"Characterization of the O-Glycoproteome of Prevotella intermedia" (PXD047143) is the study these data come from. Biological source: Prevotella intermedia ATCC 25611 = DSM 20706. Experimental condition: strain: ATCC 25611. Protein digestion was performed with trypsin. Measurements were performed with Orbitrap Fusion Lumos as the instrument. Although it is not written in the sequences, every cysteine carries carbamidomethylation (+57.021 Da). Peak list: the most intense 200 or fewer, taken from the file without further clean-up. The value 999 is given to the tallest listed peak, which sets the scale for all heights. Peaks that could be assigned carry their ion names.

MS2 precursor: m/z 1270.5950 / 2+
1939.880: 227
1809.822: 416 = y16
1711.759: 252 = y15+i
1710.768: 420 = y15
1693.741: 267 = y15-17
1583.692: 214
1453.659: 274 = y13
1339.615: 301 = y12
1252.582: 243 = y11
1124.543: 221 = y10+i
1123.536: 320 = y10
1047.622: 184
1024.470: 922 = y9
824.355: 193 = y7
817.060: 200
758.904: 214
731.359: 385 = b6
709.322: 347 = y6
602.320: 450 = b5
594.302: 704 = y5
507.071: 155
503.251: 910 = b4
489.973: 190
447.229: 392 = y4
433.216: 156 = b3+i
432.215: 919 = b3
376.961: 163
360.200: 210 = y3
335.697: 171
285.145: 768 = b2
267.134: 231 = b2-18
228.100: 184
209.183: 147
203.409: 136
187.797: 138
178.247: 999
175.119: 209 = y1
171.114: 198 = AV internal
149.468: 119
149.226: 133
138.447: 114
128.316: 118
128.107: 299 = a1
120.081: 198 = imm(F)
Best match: [+42.0106]-LEFAVEVQENSEVSLDDFSANR
Conf.: highly likely
Elemental formula: C109H166N28O42
Theoretical neutral mass: 2539.1714 Da
Explained intensity: 73%
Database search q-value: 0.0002
Observed mass: 2539.175 Da
Stretches of unproven order: L1-E2, Q8-E9, S14-L15, A20-N21